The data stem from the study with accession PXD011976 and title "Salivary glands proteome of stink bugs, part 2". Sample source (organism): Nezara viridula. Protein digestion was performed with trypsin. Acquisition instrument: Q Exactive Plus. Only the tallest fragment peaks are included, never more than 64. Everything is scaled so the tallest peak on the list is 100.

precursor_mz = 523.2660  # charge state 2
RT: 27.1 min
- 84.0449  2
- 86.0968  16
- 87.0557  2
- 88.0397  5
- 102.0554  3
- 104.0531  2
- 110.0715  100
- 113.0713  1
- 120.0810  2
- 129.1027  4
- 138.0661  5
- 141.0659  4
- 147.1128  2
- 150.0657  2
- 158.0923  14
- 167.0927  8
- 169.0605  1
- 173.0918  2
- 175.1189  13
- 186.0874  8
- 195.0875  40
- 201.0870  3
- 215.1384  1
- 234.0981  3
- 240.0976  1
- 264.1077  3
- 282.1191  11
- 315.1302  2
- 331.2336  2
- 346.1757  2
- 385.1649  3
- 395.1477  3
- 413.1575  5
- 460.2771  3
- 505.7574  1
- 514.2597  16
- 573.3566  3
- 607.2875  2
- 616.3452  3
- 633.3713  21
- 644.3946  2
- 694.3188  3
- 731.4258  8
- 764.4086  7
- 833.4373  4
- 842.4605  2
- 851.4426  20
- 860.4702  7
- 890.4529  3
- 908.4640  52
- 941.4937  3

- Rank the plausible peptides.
  HGSMPFTLR (99%)

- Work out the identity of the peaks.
  Imm-H 110.07, y8+ 908.46, b2+ 195.09, y5+ 633.37, y7+ 851.44, precursor-H2O++ 514.26, Imm-L/I 86.10, y1-NH3+ 158.09, y1+ 175.12, b3+ 282.12, a2+ 167.09, y6+ 764.41, b4+ 413.16, y7-H2O+ 833.44, y8-H2O+ 890.45, y5-NH3+ 616.35, b4-H2O+ 395.15, b3-H2O+ 264.11, a4+ 385.16, Imm-M 104.05, Imm-F 120.08, int. PFT 346.18, int. TL 215.14
Looks chimeric with: NAESAIEALK/2 at m/z 523.28, with y1+ 147.11, b2+ 186.09, b3+ 315.13, y3+ 331.23, y4+ 460.28, y5+ 573.36, y6+ 644.39, y7+ 731.43, y8+ 860.47